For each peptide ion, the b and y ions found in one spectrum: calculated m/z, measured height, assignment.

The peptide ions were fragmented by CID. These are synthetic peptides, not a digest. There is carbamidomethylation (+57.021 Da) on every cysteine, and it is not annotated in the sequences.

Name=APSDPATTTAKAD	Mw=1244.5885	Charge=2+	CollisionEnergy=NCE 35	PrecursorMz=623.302
205.08;3% (y2)
256.13;4% (b3)
354.18;1% (y7 2+)
371.16;55% (b4)
404.21;11% (y4)
438.23;20% (y9 2+)
468.21;3% (b5)
495.74;3% (y10 2+)
521.26;25% (b11 2+)
539.25;3% (b6)
556.78;7% (b12 2+)
587.78;54% (y12 2+)
606.31;14% (y6)
778.39;7% (y8)
842.39;20% (b9)
875.45;100% (y9)
913.43;6% (b10)
990.47;10% (y10)
1041.52;6% (b11)
1077.51;18% (y11)
//

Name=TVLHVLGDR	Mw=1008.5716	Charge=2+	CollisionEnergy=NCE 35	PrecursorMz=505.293
175.12;8% (y1)
201.12;18% (b2)
275.67;3% (b5 2+)
290.15;3% (y2)
314.21;5% (b3)
347.17;23% (y3)
348.69;50% (y6 2+)
405.24;100% (y7 2+)
418.24;1% (b8 2+)
451.27;24% (b4)
454.77;10% (y8 2+)
460.25;51% (y4)
550.33;29% (b5)
559.32;53% (y5)
663.42;13% (b6)
696.38;53% (y6)
720.44;2% (b7)
809.46;44% (y7)
835.47;13% (b8)
//

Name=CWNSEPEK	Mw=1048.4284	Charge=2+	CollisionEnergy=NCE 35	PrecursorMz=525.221
347.12;33% (b2)
373.21;67% (y3)
461.16;15% (b3)
502.25;15% (y4)
548.19;2% (b4)
589.28;31% (y5)
677.23;21% (b5)
703.33;100% (y6)
889.41;6% (y7)
903.33;10% (b7)
//

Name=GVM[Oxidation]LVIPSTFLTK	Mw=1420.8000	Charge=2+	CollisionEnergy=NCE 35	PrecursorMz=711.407
304.13;9% (b3)
361.24;2% (y3)
417.22;15% (b4)
453.77;2% (y8 2+)
508.31;2% (y4)
516.29;63% (b5)
609.36;2% (y5)
629.37;72% (b6)
633.36;13% (y11 2+)
682.90;26% (y12 2+)
696.39;7% (y6)
726.42;2% (b7)
793.45;97% (y7)
813.45;1% (b8)
906.53;100% (y8)
914.50;1% (b9)
1005.60;17% (y9)
1061.57;1% (b10)
1118.68;8% (y10)
1174.65;3% (b11)
1275.70;2% (b12)
//